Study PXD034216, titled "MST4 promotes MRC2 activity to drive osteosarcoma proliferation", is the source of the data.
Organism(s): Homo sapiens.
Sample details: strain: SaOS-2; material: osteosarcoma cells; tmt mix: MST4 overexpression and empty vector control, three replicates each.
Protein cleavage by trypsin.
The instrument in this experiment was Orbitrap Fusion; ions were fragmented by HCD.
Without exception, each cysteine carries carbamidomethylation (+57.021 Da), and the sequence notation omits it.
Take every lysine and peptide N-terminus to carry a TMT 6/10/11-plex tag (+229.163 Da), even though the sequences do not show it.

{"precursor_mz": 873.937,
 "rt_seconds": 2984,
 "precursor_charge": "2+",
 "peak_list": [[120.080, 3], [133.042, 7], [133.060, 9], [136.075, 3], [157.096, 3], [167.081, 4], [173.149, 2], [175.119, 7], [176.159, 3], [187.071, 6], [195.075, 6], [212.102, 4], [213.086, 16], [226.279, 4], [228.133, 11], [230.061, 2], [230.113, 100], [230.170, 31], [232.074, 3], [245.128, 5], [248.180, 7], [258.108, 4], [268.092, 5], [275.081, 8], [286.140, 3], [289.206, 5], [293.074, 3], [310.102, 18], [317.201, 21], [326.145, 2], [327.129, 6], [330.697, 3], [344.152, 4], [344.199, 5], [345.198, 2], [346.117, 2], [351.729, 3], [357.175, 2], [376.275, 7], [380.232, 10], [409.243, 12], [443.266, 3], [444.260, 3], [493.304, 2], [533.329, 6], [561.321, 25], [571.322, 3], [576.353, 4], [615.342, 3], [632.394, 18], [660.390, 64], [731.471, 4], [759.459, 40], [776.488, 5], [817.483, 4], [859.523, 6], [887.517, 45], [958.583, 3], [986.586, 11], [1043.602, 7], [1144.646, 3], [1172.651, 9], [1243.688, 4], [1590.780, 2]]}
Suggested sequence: SPFVVQVGEACNPN
How sure: 99%
Also possible: none found
Modified residues: only the fixed ones | Elemental formula: C73[13C]4H120N19[15N]O24S | Cleavages seen: 12 of 13 | Source protein: Filamin-B (FLNB, O75369) | Residues: 440-453 | Protein's organism: Homo sapiens | Peptide ends: one end was not made by the enzyme | Stretches of unproven order: P2-F3
Marked peaks:
120.08 imm. F
133.04 imm. C(cam)
133.06 y1
157.10 int VG
187.07 int GE
212.10 y2-H2O
213.09 y2-NH3
228.13 int VQ
230.11 y2
230.17 intact tag
232.07 int AC
245.13 int PF
258.11 int GEA
275.08 int CN
286.14 int VGE
289.21 a1
317.20 b1
326.15 y3-H2O
327.13 y3-NH3
344.15 y3
346.12 int ACN
357.18 int VGEA
443.27 int PFVV
533.33 a3
561.32 b3
571.32 int PFVVQ
632.39 a4
660.39 b4
759.46 b5
859.52 a6
887.52 b6
958.58 a7
986.59 b7
1043.60 b8
1144.65 a9
1172.65 b9
1243.69 b10